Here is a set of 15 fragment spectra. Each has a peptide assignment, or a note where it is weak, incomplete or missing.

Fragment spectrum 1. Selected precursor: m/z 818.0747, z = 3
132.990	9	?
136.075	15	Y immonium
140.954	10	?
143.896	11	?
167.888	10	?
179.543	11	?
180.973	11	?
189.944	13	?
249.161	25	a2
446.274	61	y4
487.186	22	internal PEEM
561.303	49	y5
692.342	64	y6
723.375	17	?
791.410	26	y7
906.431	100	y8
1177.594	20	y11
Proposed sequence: IYPEEMIQTGISAIDVMN(+0.98)SIAR
Conf.: 90%
Elemental formula: C106H174N26O36S2; Precursor mass error: -0.1 ppm

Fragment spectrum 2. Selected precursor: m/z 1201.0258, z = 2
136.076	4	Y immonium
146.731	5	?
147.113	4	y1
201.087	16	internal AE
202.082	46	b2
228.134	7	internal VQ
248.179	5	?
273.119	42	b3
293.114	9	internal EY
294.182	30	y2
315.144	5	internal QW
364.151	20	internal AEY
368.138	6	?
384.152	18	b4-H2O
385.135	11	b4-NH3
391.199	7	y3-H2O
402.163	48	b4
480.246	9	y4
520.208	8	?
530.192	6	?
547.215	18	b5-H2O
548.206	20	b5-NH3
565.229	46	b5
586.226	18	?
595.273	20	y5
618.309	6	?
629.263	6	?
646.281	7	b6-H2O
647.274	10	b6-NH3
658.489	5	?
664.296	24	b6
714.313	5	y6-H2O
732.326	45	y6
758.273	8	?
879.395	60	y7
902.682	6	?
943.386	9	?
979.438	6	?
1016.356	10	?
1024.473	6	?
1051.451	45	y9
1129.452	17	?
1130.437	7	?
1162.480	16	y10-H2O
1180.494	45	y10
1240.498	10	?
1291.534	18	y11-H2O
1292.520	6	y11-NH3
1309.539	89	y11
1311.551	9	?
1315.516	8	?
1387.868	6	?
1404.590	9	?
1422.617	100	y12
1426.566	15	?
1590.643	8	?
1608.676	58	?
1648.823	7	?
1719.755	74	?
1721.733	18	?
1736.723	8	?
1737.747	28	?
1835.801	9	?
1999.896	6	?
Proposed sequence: SNAEYVQWLEEGDFHDADFK via the M+1 peak
Conf.: 99%
Elemental formula: C108H146N26O37

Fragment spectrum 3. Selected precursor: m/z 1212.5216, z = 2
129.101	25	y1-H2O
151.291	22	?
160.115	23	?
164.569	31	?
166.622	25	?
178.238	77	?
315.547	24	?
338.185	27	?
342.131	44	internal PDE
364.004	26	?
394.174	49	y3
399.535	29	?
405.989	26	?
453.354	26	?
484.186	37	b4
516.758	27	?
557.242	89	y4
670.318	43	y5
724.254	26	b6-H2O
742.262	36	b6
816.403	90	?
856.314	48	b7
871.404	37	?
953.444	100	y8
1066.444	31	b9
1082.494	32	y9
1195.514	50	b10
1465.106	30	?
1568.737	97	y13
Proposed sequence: C(+39.99)KPDEENPLEFEGPEIYSC(+57.02)K
Conf.: 70%

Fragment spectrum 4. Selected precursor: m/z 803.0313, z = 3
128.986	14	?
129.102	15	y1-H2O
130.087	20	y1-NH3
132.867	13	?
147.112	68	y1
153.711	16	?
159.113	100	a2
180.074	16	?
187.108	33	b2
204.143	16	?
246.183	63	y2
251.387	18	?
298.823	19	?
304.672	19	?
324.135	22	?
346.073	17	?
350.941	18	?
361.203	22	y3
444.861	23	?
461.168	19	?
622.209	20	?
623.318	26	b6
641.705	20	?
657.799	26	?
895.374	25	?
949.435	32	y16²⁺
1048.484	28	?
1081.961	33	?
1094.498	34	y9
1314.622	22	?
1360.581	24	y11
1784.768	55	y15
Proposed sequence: SVADHLGTEHHEVQFDEN(+0.98)DVK
Conf.: 85%
Elemental formula: C102H151N29O39; Precursor mass error: -0.1 ppm

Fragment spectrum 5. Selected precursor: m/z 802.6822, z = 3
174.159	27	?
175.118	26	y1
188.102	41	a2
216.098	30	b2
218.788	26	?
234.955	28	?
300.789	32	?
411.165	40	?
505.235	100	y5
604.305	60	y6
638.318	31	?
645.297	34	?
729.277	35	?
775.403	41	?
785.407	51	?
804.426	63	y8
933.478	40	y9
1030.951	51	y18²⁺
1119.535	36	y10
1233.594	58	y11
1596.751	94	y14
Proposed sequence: NTEDFSDPEHNWETVVGSGER via the M+1 peak
Conf.: 99%
Elemental formula: C101H145N29O40

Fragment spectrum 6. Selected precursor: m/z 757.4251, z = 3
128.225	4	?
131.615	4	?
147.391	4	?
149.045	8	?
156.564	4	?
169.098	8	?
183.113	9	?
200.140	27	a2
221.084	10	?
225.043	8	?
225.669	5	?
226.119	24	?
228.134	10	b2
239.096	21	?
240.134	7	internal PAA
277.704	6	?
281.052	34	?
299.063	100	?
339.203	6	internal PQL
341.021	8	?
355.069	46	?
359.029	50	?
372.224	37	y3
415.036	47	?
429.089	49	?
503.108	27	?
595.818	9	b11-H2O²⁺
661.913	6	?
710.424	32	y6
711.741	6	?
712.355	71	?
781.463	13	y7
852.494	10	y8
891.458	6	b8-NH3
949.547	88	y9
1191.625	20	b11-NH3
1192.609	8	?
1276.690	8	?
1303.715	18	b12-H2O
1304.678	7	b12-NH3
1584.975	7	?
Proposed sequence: QVVNN(+0.98)RPVVSNLPAAPQLPQK
Conf.: 35%
Next best: QVVN(+0.98)NRPVVSNLPAAPQLPQK, 30%; QVVNNRPVVSN(+0.98)LPAAPQLPQK, 25%

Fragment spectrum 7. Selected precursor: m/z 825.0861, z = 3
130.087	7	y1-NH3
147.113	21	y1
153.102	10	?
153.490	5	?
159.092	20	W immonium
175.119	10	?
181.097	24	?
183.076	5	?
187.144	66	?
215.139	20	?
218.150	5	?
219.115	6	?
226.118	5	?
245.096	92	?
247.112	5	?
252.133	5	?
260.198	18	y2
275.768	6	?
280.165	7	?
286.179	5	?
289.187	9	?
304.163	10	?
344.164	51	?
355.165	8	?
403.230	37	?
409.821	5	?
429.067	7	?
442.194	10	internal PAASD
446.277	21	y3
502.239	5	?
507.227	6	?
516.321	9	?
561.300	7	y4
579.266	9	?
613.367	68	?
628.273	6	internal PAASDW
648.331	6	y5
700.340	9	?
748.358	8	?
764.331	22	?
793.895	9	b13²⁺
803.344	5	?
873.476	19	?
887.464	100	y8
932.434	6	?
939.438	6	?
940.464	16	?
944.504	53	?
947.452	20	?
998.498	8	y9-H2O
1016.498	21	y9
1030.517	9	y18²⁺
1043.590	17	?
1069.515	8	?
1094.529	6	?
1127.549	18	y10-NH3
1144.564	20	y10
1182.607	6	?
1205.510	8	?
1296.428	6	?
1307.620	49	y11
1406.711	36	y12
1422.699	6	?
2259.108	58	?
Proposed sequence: HLYRGVLPMVYQEPAASDWLK
Conf.: 90%
Elemental formula: C115H173N29O30S; Precursor mass error: -10.5 ppm

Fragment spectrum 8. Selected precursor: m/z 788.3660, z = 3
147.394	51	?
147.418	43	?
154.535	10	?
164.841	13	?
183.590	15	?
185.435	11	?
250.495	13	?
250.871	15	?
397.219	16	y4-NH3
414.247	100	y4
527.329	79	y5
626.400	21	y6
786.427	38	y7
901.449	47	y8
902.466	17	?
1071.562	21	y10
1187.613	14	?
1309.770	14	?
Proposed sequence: VGAC(+57.02)SVWGPTC(+57.02)DGLDC(+57.02)VLPAAR via the M+2 peak
Conf.: 90%
Elemental formula: C99H157N29O32S3

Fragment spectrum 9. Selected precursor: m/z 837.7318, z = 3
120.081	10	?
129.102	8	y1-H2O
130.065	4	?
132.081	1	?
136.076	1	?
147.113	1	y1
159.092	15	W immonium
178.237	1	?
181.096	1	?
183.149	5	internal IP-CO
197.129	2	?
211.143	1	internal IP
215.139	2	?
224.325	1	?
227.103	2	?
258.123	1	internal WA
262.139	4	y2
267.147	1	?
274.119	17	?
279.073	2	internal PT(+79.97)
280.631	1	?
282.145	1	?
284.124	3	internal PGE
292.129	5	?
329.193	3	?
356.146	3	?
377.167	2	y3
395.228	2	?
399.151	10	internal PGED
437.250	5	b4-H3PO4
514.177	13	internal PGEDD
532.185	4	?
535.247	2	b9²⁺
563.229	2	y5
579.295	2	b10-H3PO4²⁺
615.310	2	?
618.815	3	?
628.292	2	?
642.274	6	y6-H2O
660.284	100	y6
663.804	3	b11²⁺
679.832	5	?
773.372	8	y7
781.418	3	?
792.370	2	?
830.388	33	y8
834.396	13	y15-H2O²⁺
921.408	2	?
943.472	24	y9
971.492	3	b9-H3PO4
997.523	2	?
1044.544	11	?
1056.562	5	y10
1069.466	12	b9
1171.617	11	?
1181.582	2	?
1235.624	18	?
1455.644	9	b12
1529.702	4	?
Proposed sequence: KQPT(+79.97)PPPDQWAEILGIPGEDDK
Conf.: 90%
Elemental formula: C109H168N27O39P; Precursor mass error: +0.2 ppm

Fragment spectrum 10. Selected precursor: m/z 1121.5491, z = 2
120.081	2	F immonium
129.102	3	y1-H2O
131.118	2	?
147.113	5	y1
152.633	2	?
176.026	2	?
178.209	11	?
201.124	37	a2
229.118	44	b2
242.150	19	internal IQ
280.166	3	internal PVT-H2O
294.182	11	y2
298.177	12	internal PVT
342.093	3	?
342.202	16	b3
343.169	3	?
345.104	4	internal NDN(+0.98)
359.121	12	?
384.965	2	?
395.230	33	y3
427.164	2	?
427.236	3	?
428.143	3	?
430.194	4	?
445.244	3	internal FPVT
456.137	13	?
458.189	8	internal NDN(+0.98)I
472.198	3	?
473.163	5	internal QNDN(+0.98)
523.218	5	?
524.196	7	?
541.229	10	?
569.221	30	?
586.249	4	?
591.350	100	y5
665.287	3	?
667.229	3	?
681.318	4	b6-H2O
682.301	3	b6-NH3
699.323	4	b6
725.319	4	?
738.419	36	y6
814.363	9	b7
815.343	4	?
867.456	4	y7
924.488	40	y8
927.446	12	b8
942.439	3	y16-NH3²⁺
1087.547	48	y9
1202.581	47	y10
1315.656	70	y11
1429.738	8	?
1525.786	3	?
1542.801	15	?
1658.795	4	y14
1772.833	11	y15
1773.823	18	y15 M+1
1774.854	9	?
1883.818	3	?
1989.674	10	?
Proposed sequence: DIIQNDN(+0.98)ILDYGEFPVTFK
Conf.: 95%
Elemental formula: C103H152N22O34; Precursor mass error: -0.2 ppm

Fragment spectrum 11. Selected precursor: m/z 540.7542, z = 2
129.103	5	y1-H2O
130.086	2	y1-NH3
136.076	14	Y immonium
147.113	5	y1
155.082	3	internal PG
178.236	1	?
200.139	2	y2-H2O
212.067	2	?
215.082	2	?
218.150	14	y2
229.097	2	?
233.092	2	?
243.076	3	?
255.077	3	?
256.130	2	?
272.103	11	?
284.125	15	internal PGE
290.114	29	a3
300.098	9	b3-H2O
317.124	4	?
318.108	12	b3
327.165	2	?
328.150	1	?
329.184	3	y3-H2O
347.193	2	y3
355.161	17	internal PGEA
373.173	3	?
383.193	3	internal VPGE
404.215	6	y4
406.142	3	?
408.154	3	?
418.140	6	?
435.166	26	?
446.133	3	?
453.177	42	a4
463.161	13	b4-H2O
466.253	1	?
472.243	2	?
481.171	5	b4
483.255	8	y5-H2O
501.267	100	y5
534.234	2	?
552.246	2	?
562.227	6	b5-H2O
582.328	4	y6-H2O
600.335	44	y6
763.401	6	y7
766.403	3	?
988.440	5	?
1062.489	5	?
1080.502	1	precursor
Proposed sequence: GN(-17.03)YYVPGEAK
Conf.: 70%

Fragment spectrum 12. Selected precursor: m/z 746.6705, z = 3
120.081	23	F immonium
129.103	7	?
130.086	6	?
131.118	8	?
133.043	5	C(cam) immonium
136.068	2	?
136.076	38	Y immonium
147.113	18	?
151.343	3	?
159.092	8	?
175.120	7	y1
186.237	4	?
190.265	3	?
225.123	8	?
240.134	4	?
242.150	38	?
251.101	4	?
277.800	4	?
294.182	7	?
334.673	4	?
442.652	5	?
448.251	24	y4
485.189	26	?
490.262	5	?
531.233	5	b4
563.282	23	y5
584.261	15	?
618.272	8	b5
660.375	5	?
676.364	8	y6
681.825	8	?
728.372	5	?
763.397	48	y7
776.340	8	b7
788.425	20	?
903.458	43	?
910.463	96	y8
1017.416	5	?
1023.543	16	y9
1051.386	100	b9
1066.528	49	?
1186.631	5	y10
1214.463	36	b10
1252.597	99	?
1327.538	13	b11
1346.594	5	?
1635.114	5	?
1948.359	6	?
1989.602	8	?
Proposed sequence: DRC(+57.02)VSSAC(+57.02)DYLFSIDSVSR via the M+1 peak
Conf.: 99%
Elemental formula: C92H145N27O34S2

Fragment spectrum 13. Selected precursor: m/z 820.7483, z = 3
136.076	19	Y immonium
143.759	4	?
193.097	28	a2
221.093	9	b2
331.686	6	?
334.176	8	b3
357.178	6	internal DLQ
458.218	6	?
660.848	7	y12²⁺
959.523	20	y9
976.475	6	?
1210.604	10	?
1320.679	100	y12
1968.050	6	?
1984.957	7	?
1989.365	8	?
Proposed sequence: GYLTDLQSM(+15.99)IPTYGGDINDIKK via the M+2 peak
Conf.: 60%

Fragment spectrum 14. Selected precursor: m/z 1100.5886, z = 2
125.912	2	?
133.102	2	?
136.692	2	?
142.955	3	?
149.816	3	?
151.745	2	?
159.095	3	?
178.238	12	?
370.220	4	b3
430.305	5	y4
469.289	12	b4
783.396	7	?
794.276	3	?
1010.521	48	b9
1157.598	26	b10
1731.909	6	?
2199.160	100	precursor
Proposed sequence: VNRVPESIDFPKEEEGILK via the M+1 peak
Conf.: 90%
Elemental formula: C98H159N25O32

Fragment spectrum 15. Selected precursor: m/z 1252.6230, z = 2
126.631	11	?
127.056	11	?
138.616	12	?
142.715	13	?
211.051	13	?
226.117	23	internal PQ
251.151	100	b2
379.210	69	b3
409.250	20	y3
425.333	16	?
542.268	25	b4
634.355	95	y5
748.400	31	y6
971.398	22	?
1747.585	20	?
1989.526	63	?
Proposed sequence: LHQYIQEMDEQIQVNPQYVK via the M+1 peak
Conf.: 90%
Elemental formula: C111H171N29O35S

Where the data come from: Species listed for the study: Spodoptera frugiperda and Trichoplusia ni. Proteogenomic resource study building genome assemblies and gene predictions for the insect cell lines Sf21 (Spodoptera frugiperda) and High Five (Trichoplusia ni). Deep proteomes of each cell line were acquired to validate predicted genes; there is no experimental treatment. Proteolytic enzyme: trypsin. Multiply charged fragments may be listed at their singly charged m/z, since the data were charge-deconvoluted.